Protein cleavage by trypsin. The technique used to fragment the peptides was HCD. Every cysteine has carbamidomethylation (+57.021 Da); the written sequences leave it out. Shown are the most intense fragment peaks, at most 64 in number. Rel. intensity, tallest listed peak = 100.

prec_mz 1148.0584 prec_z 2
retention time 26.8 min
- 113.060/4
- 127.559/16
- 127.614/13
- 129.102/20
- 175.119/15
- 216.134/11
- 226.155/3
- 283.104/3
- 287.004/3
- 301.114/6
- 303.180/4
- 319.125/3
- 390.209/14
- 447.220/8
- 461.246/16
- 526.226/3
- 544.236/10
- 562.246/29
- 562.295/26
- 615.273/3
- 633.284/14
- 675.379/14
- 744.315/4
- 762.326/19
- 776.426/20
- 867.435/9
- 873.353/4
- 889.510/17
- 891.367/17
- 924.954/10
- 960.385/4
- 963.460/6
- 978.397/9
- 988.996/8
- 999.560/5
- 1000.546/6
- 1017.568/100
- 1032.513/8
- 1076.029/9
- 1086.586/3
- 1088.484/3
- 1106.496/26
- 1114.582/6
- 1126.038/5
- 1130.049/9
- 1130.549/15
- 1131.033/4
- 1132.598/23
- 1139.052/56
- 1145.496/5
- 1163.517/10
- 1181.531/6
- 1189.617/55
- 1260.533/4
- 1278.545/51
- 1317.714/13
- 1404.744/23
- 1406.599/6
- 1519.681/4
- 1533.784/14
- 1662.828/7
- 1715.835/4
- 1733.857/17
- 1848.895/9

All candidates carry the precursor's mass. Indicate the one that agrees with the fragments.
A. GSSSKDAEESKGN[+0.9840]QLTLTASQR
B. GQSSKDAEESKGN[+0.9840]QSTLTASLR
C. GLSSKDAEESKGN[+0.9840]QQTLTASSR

The answer is A, GSSSKDAEESKGN[+0.9840]QLTLTASQR. Matched b and y fragment ions: 34 for A, 1 for B and 1 for C.

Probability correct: 0.99
Assigned peaks: y1 at 175.119, internal SK at 216.134, b4-H2O at 301.114, y2 at 303.180, b4 at 319.125, y3 at 390.209, b5 at 447.220, y4 at 461.246, b6-H2O at 544.236, b6 at 562.246, y5 at 562.295, b7-H2O at 615.273, b7 at 633.284, y6 at 675.379, b8-H2O at 744.315, b8 at 762.326, y7 at 776.426, y16++ at 867.435, b9-H2O at 873.353, y8 at 889.510, b9 at 891.367, y17++ at 924.954, b10-H2O at 960.385, b10 at 978.397, y18++ at 988.996, y9-H2O at 999.560, y9-NH3 at 1000.546, y9 at 1017.568, y19++ at 1032.513, y20++ at 1076.029, b11-H2O at 1088.484, b11 at 1106.496, y10-H2O at 1114.582, y10 at 1132.598, prec-H2O++ at 1139.052, b12-H2O at 1145.496, b12 at 1163.517, y11 at 1189.617, b13-H2O at 1260.533, b13 at 1278.545, y12 at 1317.714, y13 at 1404.744, b14 at 1406.599, b15 at 1519.681, y14 at 1533.784, y15 at 1662.828, y16 at 1733.857, y17 at 1848.895